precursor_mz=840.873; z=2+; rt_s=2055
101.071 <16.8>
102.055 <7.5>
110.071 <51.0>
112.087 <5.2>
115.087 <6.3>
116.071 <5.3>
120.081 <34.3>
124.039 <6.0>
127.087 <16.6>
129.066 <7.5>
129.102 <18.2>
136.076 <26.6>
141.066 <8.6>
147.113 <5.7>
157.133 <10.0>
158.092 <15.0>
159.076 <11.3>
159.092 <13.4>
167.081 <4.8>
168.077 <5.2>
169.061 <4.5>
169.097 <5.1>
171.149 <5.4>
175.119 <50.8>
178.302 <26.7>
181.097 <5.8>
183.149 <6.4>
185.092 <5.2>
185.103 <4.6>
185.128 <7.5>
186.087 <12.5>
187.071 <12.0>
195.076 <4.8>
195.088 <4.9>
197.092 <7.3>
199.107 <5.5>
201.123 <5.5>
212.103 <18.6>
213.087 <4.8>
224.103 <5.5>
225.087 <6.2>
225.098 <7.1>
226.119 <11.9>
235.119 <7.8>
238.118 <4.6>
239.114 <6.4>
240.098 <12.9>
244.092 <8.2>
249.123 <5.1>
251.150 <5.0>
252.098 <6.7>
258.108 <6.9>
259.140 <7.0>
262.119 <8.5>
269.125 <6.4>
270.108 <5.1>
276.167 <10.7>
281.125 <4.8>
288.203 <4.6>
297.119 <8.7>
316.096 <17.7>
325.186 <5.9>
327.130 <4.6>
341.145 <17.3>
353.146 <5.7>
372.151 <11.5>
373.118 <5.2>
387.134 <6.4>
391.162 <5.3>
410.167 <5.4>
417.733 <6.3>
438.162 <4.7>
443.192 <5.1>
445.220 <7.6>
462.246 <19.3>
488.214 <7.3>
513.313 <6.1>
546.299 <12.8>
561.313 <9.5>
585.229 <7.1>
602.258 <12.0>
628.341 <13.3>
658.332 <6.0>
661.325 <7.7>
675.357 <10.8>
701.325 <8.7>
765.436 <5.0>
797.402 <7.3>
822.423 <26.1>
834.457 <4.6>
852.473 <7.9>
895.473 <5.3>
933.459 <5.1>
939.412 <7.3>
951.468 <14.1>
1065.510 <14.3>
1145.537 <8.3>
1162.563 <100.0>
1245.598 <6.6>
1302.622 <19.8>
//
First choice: GEQGM(+15.99)PNEFNVWTR (99%)
Chemical formula: C72H105N21O24S; Theoretical neutral mass: 1679.7362 Da; Intensity explained: 47%; Bonds covered: 11 of 13; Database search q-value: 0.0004
Peak assignments: 101.071 [immonium Q] | 102.055 [immonium E] | 112.087 [immonium R-NH3] | 120.081 [immonium F] | 158.092 [y1-NH3] | 159.076 [a2] | 159.092 [immonium W] | 169.061 [b2-H2O] | 175.119 [y1] | 187.071 [b2] | 259.140 [y2-NH3] | 276.167 [y2] | 297.119 [b3-H2O] | 341.145 [int. PNE] | 372.151 [b4] | 391.162 [int. NEF] | 445.220 [y3-NH3] | 462.246 [y3] | 488.214 [int. PNEF] | 561.313 [y4] | 602.258 [int. PNEFN] | 658.332 [y5-NH3] | 675.357 [y5] | 701.325 [int. PNEFNV] | 822.423 [y6] | 933.459 [y7-H2O] | 951.468 [y7] | 1065.510 [y8] | 1145.537 [y9-NH3] | 1162.563 [y9] | 1245.598 [y10-CH4SO] | 1302.622 [y11-CH4SO]

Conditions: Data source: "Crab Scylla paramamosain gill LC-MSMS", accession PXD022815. Species: Scylla paramamosain. Cleavage enzyme: trypsin. Mass spectrometer: Orbitrap Fusion Lumos. Fragmentation method: HCD.